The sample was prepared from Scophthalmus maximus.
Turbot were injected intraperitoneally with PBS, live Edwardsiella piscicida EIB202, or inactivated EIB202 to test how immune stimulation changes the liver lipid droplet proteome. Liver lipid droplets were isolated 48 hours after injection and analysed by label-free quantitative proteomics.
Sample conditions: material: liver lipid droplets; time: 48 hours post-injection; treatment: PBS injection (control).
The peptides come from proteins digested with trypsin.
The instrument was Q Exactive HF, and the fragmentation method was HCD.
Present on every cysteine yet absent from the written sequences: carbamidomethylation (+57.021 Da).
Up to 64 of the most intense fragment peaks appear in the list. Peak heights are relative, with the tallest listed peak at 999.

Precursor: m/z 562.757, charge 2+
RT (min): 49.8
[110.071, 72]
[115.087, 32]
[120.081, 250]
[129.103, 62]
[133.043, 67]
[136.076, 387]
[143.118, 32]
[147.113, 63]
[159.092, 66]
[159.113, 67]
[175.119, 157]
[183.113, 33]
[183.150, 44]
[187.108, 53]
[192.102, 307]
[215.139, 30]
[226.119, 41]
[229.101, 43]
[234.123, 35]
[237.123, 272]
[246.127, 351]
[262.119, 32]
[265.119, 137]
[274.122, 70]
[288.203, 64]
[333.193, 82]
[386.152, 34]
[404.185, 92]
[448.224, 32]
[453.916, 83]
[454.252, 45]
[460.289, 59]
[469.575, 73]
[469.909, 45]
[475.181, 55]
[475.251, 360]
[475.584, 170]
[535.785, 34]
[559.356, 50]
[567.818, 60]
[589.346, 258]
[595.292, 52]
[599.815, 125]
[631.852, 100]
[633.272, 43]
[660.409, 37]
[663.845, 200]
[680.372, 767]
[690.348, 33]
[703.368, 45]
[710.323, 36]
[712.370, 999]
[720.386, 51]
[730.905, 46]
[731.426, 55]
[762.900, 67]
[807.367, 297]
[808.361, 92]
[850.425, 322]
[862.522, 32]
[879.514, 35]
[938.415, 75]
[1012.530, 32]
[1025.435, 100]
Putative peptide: VSMPDFDWK
P(correct): 99%
Mods: none
Intensity explained: 17%
Bond coverage: 8 of 8
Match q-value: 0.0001
Measured neutral mass: 1123.499 Da
Stretches of unproven order: none
Peak assignments:
[110.071, 72] "n/a"
[115.087, 32] "n/a"
[120.081, 250] "immonium F"
[129.103, 62] "y1-H2O"
[133.043, 67] "n/a"
[136.076, 387] "n/a"
[143.118, 32] "n/a"
[147.113, 63] "y1"
[159.092, 66] "immonium W"
[159.113, 67] "a2"
[175.119, 157] "n/a"
[183.113, 33] "n/a"
[183.150, 44] "n/a"
[187.108, 53] "b2"
[192.102, 307] "n/a"
[215.139, 30] "n/a"
[226.119, 41] "n/a"
[229.101, 43] "n/a"
[234.123, 35] "n/a"
[237.123, 272] "n/a"
[246.127, 351] "n/a"
[262.119, 32] "n/a"
[265.119, 137] "n/a"
[274.122, 70] "n/a"
[288.203, 64] "n/a"
[333.193, 82] "y2"
[386.152, 34] "n/a"
[404.185, 92] "y6 2+"
[448.224, 32] "y3"
[453.916, 83] "n/a"
[454.252, 45] "n/a"
[460.289, 59] "n/a"
[469.575, 73] "n/a"
[469.909, 45] "n/a"
[475.181, 55] "n/a"
[475.251, 360] "n/a"
[475.584, 170] "n/a"
[535.785, 34] "n/a"
[559.356, 50] "n/a"
[567.818, 60] "n/a"
[589.346, 258] "n/a"
[595.292, 52] "y4"
[599.815, 125] "n/a"
[631.852, 100] "n/a"
[633.272, 43] "n/a"
[660.409, 37] "n/a"
[663.845, 200] "n/a"
[680.372, 767] "n/a"
[690.348, 33] "n/a"
[703.368, 45] "n/a"
[710.323, 36] "y5"
[712.370, 999] "n/a"
[720.386, 51] "n/a"
[730.905, 46] "n/a"
[731.426, 55] "n/a"
[762.900, 67] "n/a"
[807.367, 297] "y6"
[808.361, 92] "n/a"
[850.425, 322] "n/a"
[862.522, 32] "n/a"
[879.514, 35] "n/a"
[938.415, 75] "y7"
[1012.530, 32] "n/a"
[1025.435, 100] "y8"